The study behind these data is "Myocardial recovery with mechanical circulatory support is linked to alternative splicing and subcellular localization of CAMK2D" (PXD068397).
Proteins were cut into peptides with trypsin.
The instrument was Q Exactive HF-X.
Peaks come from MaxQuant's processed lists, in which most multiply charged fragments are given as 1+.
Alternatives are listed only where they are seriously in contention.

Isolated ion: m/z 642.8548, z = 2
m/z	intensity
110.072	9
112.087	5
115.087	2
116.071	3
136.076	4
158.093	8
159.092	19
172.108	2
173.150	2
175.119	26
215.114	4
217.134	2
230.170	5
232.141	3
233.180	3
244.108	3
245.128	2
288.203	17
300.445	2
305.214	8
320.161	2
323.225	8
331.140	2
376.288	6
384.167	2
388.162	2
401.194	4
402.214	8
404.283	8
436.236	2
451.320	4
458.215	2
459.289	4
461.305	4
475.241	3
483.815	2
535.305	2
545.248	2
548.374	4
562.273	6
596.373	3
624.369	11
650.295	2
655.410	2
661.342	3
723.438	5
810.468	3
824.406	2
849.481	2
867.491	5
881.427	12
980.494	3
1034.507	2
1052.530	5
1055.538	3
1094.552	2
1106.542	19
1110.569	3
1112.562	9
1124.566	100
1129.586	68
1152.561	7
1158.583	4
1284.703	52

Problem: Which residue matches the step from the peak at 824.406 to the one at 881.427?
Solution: The separation is 57.021, consistent with glycine (G) at residue mass 57.021.

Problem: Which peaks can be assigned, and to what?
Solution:
112.09,Imm-R-NH3
136.08,Imm-Y
158.09,y1-NH3
159.09,Imm-W
175.12,y1
215.11,y2-NH3
232.14,y2
305.21,tag ion
320.16,int GYV
331.14,int SGW
376.29,a1
388.16,int SGWG
401.19,y3-NH3
404.28,b1
458.22,y4-NH3
461.31,b2
475.24,y4
545.25,y5-NH3
562.27,y5
596.37,a3
624.37,b3
661.34,y6
723.44,b4
810.47,b5
824.41,y7
849.48,b6-H2O
867.49,b6
881.43,y8
1284.70,p

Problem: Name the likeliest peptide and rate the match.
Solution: [+304.2071]-VGYVSGWGR
Conf.: 99%
Other contenders: none close

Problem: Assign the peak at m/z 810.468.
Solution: What appears at m/z 810.468 is b5, namely the first 5 residues (VGYVS), charge 1+.

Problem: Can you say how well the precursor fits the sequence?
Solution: Expected m/z 642.8546; deviation +0.3 ppm.